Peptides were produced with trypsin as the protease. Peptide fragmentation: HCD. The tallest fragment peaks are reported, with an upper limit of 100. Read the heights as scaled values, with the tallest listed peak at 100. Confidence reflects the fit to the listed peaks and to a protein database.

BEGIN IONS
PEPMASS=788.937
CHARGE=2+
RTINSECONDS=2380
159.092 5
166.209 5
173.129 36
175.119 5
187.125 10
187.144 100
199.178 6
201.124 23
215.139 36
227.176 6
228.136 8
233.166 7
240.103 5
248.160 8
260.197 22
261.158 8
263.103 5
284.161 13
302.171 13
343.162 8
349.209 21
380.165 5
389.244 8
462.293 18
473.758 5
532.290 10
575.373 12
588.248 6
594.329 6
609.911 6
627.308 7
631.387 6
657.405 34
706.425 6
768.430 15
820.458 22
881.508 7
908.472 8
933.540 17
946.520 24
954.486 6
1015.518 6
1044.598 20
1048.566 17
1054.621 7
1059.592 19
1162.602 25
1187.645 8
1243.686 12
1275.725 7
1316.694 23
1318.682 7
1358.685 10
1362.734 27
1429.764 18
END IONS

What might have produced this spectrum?
TLSLNDLNMIITTK (confidence 99%)

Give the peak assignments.
173.129 = LS-CO internal; 187.144 = a2; 201.124 = LS internal; 215.139 = b2; 227.176 = II internal; 228.136 = LN internal; 248.160 = y2; 284.161 = b3-H2O; 302.171 = b3; 343.162 = LND internal; 349.209 = y3; 462.293 = y4; 575.373 = y5; 627.308 = b6-NH3; 706.425 = y6; 820.458 = y7; 933.540 = y8; 1048.566 = y9; 1162.602 = y10; 1362.734 = y12

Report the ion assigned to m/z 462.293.
For m/z 462.293, the assignment is y4: the last 4 residues (ITTK), charge 1+.

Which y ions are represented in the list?
y2, y3, y4, y5, y6, y7, y8, y9, y10 and y12.

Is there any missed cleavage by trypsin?
There are none.